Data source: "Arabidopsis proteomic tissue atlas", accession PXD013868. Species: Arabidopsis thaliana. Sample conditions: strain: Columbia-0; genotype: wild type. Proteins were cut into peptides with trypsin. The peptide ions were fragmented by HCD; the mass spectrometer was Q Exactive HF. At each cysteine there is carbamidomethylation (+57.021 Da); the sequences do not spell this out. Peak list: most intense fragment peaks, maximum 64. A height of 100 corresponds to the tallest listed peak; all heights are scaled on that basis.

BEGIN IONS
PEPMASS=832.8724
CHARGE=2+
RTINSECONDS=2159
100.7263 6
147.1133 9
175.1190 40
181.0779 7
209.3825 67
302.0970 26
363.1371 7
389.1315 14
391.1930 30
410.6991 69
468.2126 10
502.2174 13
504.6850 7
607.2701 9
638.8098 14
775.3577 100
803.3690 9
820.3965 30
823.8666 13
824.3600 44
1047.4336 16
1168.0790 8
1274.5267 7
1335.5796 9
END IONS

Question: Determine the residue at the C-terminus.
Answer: Arginine, i.e. R.

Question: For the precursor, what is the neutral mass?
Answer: 1663.730 Da, found by subtracting 1.00728 from the m/z and multiplying the difference by 2.

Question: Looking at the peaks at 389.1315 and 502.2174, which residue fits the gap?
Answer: The spacing comes out at 113.0859. That corresponds to leucine or isoleucine (L/I), residue mass 113.0841.

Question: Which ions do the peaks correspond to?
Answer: 175.1190: y1 +R, 391.1930: y3 +SE, 607.2701: y5 +SE, 820.3965: y7 +GR, 410.6991: y7²⁺, 468.2126: y8²⁺ +D, 638.8098: y11²⁺ +LVE, 775.3577: y14²⁺ +SGE, 389.1315: b4, 502.2174: b5 +L, 803.3690: y7-NH3, 1047.4336: y9-NH3, 823.8666: prec-H2O²⁺, 824.3600: prec-NH3²⁺, 302.0970: internal EDG

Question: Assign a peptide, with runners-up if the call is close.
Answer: DSGELVEDGRSESER
Certainty: 0.99

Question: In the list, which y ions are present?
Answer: y1, y3, y5, y7, y8, y11 and y14.

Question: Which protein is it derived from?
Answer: Lysine-specific demethylase JMJ27 (JMJ27, Q8VYB9), residues 13 to 27 (shared; other genes: 2).

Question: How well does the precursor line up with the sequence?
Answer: theoretical_mz=832.8715; error=+1.0 ppm.